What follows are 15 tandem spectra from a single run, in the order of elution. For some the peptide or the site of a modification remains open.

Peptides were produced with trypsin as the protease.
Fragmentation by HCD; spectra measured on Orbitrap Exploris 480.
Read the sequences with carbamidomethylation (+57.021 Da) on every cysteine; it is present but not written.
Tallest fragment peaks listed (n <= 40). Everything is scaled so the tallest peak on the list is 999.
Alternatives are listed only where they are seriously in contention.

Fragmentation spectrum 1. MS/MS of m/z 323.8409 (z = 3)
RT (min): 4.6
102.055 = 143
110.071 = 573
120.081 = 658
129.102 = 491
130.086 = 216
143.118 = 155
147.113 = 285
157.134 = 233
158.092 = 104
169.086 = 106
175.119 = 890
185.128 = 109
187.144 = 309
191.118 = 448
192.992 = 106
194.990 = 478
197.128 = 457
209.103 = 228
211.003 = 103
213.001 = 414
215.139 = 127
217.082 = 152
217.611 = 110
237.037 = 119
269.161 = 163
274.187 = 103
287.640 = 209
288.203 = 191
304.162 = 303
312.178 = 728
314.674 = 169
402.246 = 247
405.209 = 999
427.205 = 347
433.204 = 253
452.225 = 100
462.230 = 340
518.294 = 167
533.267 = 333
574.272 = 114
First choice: HADKLTER, probability 85%
Modifications: none | Bond coverage: 5 of 7 | Order taken from the database: H1-A2, D3-K4
Peak labels: immonium E (102.06), immonium H (110.07), y1-NH3 (158.09), y1 (175.12), b2 (209.10), b4-H2O(2+) (217.61), y2 (304.16), y3 (405.21), b4 (452.23), y4 (518.29)

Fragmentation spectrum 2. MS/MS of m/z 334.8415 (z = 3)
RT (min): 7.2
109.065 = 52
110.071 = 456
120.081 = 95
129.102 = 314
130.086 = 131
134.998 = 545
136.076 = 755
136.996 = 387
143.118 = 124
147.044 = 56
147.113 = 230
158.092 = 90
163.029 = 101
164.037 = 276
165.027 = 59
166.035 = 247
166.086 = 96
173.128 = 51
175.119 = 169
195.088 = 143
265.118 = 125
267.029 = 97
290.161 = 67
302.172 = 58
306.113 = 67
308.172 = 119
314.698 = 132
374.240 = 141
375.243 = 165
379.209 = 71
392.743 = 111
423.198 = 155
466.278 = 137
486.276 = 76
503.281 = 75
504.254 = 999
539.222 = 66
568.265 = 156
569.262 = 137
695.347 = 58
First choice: unknown

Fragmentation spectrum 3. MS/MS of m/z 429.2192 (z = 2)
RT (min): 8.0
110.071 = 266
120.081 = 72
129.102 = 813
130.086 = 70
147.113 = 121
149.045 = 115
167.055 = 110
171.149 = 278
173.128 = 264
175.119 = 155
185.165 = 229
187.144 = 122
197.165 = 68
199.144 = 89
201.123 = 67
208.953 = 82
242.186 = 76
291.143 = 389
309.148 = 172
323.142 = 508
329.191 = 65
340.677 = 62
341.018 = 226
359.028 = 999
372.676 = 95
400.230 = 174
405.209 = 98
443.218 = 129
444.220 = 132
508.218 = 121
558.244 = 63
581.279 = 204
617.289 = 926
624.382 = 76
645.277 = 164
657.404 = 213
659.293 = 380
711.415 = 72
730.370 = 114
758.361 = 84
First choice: VVTDHMR, probability 90%
Modifications: none | Bond coverage: 5 of 6 | Order taken from the database: H5-M6
Peak labels: immonium H (110.07), a2 (171.15), y1 (175.12), b2 (199.14), y3 (443.22), y4 (558.24), y5 (659.29), y6 (758.36)

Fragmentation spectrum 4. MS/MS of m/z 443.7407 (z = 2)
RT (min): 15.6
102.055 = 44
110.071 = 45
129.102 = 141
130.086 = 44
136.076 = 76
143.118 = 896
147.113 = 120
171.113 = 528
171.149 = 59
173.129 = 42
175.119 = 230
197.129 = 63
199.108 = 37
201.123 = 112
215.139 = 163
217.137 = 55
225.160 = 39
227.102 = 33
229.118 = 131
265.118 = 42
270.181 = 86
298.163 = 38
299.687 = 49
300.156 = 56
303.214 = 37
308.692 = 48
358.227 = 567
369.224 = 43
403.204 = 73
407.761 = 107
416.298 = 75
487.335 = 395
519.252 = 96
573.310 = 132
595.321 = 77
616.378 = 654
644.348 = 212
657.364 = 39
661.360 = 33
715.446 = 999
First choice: EIAGINNR, probability 65%
Peak labels: a1 (102.06), y1 (175.12), a2 (215.14), y3 (403.20), y5 (573.31), y6 (644.35)
Probably mixed in: AVVEALKR, charge 2, m/z 443.28; its peaks: b2 (171.11), b3 (270.18), y2 (303.21), y3 (416.30), y4 (487.34), y5 (616.38), y6 (715.45)

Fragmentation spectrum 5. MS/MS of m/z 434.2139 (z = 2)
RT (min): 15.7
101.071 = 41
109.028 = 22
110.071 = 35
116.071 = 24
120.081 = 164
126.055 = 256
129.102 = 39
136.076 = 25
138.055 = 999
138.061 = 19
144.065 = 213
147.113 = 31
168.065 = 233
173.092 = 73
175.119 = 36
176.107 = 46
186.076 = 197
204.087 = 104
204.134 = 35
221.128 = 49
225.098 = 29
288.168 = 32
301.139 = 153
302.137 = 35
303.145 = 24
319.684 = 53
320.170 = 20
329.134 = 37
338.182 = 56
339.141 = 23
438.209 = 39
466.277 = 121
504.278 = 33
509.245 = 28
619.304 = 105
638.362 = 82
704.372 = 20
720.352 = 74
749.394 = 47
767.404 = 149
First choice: FTDEVTR, probability 80%
Peak labels: immonium F (120.08), y1 (175.12), a2 (221.13), y4 (504.28), y5 (619.30), y6 (720.35)

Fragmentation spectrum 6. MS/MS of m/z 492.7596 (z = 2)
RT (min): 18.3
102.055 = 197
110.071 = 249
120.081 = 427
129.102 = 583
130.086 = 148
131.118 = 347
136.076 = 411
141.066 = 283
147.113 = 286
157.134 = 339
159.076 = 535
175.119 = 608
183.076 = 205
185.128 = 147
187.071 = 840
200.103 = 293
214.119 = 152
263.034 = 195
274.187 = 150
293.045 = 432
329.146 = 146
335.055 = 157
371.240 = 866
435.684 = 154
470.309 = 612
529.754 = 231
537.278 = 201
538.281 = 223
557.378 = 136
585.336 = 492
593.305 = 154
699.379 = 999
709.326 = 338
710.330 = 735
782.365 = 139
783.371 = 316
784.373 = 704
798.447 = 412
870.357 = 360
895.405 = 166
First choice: GEVNDVPVR, probability 99%
Modifications: none | Bond coverage: 7 of 8 | Order taken from the database: G1-E2
Peak labels: immonium E (102.06), a2 (159.08), y1 (175.12), b2 (187.07), y2 (274.19), int(VND) (329.15), y3 (371.24), y4 (470.31), y5 (585.34), y6 (699.38), y7 (798.45)

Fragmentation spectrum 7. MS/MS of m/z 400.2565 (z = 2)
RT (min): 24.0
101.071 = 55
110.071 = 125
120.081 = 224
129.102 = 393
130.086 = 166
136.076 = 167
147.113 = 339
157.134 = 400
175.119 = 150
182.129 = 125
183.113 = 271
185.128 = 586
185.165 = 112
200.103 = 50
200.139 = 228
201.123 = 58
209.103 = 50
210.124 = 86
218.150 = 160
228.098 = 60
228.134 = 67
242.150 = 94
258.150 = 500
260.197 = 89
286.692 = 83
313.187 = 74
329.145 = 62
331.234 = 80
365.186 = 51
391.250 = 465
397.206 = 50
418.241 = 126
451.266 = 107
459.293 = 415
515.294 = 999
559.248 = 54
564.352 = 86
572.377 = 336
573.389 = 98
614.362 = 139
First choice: QVLGALAK, probability 90%
Modifications: none | Bond coverage: 5 of 7 | Order taken from the database: Q1-V2, G4-A5
Peak labels: a1 (101.07), y1-H2O (129.10), y1-NH3 (130.09), y1 (147.11), a2 (200.14), y2-NH3 (201.12), b2-H2O (210.12), y2 (218.15), b2 (228.13), int(LGA) (242.15), y6(2+) (286.69), int(GALA) (313.19), y3 (331.23), parent-H2O(2+) (391.25), b5-H2O (451.27), y5 (459.29), b6-H2O (564.35), y6 (572.38)

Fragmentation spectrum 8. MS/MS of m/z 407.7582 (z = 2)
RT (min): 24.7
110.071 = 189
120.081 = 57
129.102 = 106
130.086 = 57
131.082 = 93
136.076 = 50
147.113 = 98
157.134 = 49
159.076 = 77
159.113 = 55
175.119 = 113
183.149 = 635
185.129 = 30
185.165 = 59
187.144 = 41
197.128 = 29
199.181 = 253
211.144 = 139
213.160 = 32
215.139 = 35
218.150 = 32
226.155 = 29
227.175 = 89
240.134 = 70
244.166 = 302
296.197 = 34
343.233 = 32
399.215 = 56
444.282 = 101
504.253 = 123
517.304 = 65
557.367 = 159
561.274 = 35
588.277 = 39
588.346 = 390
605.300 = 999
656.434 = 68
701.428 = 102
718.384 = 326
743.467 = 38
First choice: unknown

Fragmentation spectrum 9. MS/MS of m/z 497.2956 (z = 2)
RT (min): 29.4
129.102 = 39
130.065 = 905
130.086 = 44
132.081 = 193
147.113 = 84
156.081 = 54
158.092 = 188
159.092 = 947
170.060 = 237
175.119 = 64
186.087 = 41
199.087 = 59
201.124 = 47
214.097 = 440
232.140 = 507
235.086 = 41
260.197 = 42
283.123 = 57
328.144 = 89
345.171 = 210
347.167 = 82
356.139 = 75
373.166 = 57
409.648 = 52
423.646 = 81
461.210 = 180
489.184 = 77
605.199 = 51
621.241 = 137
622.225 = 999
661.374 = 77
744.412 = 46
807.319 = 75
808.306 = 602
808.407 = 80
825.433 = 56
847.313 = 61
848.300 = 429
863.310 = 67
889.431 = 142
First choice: unidentified

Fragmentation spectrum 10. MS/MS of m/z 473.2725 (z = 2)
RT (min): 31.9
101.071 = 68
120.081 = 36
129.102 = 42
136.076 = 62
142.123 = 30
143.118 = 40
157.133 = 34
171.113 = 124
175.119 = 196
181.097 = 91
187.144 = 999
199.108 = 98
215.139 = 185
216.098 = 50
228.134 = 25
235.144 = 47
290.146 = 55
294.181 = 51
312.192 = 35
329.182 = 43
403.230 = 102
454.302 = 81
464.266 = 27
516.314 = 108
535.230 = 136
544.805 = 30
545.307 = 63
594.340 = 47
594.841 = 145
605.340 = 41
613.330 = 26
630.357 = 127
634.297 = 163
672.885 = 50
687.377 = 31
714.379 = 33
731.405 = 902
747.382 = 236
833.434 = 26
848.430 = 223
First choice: TITNLIDR, probability 99%
Modifications: none | Bond coverage: 6 of 7 | Order taken from the database: T1-I2
Peak labels: y1 (175.12), a2 (187.14), b2 (215.14), int(TN) (216.10), int(NL) (228.13), y2 (290.15), int(ITN) (329.18), y3 (403.23), parent-H2O(2+) (464.27), y4 (516.31), y5-NH3 (613.33), y5 (630.36), y6-NH3 (714.38), y6 (731.41)

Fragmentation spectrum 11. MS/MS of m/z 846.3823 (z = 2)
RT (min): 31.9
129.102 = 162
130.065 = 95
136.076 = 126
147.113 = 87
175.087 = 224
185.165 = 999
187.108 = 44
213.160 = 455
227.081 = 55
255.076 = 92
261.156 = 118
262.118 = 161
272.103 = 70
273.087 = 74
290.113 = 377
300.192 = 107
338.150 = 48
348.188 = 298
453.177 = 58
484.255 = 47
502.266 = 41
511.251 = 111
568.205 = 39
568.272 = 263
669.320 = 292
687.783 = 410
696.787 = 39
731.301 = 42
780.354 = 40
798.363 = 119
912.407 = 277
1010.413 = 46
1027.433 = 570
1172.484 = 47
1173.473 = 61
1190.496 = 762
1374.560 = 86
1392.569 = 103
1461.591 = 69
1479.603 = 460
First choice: unidentified

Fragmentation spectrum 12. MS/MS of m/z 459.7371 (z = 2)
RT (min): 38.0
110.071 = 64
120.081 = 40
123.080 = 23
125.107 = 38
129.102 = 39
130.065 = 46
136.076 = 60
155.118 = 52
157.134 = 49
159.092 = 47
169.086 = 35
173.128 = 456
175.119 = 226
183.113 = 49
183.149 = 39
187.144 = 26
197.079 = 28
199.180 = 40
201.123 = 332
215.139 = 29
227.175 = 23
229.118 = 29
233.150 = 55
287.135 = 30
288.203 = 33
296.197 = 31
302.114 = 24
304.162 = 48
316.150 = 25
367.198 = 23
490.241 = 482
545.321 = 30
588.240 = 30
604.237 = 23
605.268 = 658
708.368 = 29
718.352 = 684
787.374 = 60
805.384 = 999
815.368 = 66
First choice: LSIDWER, probability 98%
Modifications: none | Bond coverage: 6 of 6 | Order taken from the database: none
Peak labels: immonium W (159.09), a2 (173.13), y1 (175.12), b2-H2O (183.11), b2 (201.12), int(ID) (229.12), y2-NH3 (287.14), b3-H2O (296.20), int(DW) (302.11), y2 (304.16), int(SID) (316.15), y3 (490.24), y4-NH3 (588.24), y4 (605.27), y5 (718.35), y6-H2O (787.37), y6 (805.38)

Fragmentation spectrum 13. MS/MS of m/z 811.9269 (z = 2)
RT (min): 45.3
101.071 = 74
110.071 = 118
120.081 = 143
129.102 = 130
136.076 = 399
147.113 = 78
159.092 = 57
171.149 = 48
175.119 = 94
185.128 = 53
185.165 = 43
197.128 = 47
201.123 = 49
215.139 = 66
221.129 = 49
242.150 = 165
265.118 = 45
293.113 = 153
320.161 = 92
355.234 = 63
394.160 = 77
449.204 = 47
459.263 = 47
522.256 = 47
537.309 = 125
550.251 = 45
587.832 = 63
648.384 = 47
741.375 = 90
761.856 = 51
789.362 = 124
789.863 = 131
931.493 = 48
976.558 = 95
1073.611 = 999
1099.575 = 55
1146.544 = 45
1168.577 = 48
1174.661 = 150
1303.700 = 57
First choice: not identified

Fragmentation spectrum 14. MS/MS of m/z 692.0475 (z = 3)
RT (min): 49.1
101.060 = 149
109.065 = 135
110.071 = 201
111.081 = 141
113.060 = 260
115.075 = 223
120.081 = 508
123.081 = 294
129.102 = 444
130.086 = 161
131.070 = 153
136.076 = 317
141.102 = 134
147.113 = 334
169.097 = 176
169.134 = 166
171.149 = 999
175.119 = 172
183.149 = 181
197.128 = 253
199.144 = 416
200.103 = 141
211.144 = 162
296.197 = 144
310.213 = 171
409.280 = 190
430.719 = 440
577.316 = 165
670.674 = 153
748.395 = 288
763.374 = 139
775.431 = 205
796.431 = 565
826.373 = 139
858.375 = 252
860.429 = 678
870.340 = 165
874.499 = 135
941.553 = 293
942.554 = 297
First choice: unknown

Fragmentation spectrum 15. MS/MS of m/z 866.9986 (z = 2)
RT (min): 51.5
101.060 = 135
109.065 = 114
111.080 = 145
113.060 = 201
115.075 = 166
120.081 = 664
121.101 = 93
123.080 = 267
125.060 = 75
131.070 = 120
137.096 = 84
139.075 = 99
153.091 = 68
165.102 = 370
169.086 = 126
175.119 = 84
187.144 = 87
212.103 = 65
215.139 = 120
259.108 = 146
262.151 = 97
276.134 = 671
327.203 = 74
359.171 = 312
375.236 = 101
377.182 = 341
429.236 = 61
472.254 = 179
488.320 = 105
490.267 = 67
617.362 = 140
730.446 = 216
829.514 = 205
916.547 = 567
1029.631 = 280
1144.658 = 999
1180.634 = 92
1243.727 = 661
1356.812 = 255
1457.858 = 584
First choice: unassigned